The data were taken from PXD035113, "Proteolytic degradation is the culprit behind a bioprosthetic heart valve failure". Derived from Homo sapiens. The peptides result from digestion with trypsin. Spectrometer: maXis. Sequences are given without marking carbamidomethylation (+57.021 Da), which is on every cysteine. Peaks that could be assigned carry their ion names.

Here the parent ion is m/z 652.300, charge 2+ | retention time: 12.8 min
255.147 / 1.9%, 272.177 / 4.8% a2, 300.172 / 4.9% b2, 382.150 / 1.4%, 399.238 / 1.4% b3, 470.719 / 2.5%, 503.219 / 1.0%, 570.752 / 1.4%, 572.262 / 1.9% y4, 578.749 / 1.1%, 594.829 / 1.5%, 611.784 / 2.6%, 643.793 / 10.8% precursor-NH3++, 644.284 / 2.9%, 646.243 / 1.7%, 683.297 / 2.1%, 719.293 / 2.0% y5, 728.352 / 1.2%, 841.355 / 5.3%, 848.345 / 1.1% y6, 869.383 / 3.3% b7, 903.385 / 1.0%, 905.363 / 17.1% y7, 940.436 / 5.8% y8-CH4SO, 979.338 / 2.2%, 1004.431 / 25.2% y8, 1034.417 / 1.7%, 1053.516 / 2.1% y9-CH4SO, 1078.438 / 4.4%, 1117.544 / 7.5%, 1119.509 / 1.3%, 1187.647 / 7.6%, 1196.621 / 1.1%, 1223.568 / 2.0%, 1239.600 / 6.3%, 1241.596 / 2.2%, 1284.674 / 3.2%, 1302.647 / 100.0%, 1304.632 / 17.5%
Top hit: WLVGEM(ox)HCQK
How sure: secure
Modified residues: oxidation on M6
Species: Homo sapiens